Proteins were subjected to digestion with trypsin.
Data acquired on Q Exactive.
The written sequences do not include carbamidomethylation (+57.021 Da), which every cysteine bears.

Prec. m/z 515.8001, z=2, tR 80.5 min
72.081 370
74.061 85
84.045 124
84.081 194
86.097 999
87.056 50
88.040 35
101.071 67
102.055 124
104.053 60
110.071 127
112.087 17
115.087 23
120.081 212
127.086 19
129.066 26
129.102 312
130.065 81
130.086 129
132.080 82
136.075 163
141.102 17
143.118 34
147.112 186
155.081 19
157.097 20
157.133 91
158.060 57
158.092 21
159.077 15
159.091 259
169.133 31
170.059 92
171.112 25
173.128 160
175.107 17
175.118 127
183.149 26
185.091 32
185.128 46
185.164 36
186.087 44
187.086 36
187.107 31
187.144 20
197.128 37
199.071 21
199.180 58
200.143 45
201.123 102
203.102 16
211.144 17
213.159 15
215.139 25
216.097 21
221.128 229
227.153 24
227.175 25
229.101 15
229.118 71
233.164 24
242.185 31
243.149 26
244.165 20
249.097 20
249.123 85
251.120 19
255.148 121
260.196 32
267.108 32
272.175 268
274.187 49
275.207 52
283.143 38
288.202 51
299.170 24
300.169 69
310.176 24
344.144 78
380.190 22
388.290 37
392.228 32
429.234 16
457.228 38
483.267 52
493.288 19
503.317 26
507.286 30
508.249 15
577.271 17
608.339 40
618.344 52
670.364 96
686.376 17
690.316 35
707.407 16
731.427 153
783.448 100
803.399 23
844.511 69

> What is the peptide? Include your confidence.
WLIDDLKK (99%)

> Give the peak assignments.
147.112 (y1); 275.207 (y2); 388.290 (y3); 503.317 (y4); 618.344 (y5); 731.427 (y6); 844.511 (y7); 300.169 (b2); 129.102 (y1-18); 130.086 (y1-17); 272.175 (a2); 507.286 (precursor-17(2+)); 344.144 (internal IDD); 457.228 (internal LIDD); 84.081 (immonium K-17); 86.097 (immonium L/I); 88.040 (immonium D); 159.091 (immonium W)